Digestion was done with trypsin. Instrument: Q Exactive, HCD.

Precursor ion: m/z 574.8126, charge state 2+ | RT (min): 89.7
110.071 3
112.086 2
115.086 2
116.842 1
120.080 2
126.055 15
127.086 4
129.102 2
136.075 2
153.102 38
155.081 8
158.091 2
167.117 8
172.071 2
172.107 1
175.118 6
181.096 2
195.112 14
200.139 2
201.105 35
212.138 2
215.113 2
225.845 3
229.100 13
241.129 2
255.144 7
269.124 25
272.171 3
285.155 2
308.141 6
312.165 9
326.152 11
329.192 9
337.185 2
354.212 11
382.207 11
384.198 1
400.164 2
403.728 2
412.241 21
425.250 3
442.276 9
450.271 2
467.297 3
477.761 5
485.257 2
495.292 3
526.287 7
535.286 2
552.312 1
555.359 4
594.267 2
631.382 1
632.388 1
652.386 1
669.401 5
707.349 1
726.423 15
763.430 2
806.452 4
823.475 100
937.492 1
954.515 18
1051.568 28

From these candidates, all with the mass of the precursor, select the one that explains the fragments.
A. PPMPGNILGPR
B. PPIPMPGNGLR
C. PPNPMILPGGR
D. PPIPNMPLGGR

Answer: A, PPMPGNILGPR. Series b and y, matched ions: 17 for A, 6 for B, 7 for C and 6 for D.

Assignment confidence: 99%
Assignments:
mz,ion
175.12,y1
272.17,y2
329.19,y3
442.28,y4
555.36,y5
669.40,y6
726.42,y7
823.48,y8
412.24,y8^2
954.52,y9
477.76,y9^2
1051.57,y10
526.29,y10^2
195.11,b2
326.15,b3
594.27,b6
707.35,b7
158.09,y1-NH3
255.14,y2-NH3
312.17,y3-NH3
425.25,y4-NH3
806.45,y8-NH3
403.73,y8-NH3^2
937.49,y9-NH3
308.14,b3-H2O
167.12,a2
127.09,internal-PG-CO
155.08,internal-PG
172.07,internal-GN
201.11,internal-PM-CO
229.10,internal-PM
269.12,internal-PGN
285.16,internal-GNI
382.21,internal-PGNI
400.16,internal-MPGN
495.29,internal-PGNIL
552.31,internal-PGNILG
112.09,imm. R-NH3